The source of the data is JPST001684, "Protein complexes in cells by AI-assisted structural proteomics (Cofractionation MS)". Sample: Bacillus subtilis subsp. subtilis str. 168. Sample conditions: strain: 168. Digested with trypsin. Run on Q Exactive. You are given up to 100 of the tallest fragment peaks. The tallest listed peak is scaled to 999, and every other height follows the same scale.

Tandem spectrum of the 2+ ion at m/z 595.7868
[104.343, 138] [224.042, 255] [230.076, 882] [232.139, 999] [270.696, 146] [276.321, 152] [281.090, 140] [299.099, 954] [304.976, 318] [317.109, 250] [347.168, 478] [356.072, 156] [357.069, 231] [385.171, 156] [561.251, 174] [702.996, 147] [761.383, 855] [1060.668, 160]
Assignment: DNSVDVITDGR - more likely than not, 65%; something unlisted - less likely, 35%
Measured neutral mass: 1189.559 Da
Peaks accounted for: 230.076 (b(2)) | 232.139 (y(2)) | 299.099 (b(3)-H2O) | 317.109 (b(3)) | 347.168 (y(3))